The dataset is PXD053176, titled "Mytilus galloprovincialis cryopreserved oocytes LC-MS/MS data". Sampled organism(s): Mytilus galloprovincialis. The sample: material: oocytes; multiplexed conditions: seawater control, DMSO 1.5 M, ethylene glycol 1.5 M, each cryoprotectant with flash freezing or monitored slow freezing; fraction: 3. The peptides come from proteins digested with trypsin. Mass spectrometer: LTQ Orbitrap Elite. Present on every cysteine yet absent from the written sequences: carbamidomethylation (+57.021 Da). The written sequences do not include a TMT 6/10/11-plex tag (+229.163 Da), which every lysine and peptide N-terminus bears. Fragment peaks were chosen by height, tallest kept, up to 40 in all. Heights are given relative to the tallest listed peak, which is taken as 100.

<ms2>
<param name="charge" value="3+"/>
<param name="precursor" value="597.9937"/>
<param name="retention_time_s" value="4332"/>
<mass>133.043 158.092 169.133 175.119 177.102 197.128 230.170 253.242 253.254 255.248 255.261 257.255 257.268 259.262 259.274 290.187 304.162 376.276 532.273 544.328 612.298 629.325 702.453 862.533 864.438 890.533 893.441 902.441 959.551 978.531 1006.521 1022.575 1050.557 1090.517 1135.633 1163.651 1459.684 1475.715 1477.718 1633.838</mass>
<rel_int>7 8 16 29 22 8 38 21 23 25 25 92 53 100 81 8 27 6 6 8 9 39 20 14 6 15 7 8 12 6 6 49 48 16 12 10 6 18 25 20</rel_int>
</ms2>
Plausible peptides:
- KDSTCIPVEER	secure
Modifications: only the fixed ones; Chemical formula: C70[13C]8H132N18[15N]2O25S; Calculated mass: 1790.9602 Da; Mass error: -0.5 ppm; Backbone bonds with an ion: 7 of 10; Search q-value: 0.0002; Source protein: Farnesoic acid O-methyl transferase domain-containing protein (MGAL_10B025937, A0A8B6BT39); Location: 190-200; Order taken from the database: K1-D2, S3-T4, V8-E9
Labelled peaks: 133.043 is imm(C(cam)) | 158.092 is y1-NH3 | 175.119 is y1 | 230.170 is tag ion | 304.162 is y2 | 532.273 is y4 | 612.298 is y5-NH3 | 629.325 is y5 | 702.453 is b2 | 890.533 is b4 | 902.441 is y7 | 1022.575 is a5 | 1050.557 is b5 | 1090.517 is y9 | 1163.651 is b6